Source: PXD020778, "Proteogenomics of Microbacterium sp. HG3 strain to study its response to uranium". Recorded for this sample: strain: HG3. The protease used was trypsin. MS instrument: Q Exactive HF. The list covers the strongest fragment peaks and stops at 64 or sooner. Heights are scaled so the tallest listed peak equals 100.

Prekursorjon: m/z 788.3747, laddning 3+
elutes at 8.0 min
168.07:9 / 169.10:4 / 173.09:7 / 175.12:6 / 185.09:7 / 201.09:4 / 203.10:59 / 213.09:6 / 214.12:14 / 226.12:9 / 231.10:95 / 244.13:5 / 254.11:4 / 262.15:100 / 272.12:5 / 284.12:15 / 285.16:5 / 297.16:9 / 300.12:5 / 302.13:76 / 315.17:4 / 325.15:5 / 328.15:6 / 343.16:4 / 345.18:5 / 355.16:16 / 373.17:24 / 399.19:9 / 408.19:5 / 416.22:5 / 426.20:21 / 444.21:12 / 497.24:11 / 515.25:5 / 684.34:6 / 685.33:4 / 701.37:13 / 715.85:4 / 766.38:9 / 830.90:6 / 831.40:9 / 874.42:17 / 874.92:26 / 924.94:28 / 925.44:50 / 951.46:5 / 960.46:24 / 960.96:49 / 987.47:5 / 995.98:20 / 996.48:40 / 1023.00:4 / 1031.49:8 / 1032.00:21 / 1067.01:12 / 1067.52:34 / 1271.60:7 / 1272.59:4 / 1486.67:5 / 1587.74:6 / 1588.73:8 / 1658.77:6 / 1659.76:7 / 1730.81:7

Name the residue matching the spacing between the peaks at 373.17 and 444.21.
Spacing 71.04 -> alanine (A), residue mass 71.04.

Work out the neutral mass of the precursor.
2362.102 Da; that is (m/z − 1.00728) times 3.

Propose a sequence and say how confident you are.
TEAAAATSETAAGTTQAEPARDSR
Reliability: 99%

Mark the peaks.
169.10	int. PA
173.09	int. AT
175.12	y1
201.09	int. EA
203.10	a2
213.09	b2-18
214.12	int. AAA
226.12	int. AAT-18
231.10	b2
244.13	int. AAT
254.11	int. EAA-18
262.15	y2
272.12	int. EAA
284.12	b3-18
285.16	int. AAAA
302.13	b3
315.17	int. AAAT
343.16	int. EAAA
345.18	a4
355.16	b4-18
373.17	b4
416.22	a5
426.20	b5-18
444.21	b5
497.24	b6-18
515.25	b6
684.34	y6-17
701.37	y6
715.85	y14^2+
766.38	y15^2+
830.90	y16^2+
831.40	y16^2+ 13C
874.42	y17^2+
874.92	y17^2+ 13C
924.94	y18^2+
925.44	y18^2+ 13C
951.46	y19-18^2+
960.46	y19^2+
960.96	y19^2+ 13C
987.47	y20-17^2+
995.98	y20^2+
996.48	y20^2+ 13C
1031.49	y21^2+
1067.01	y22^2+
1271.60	y12-17
1730.81	y17-17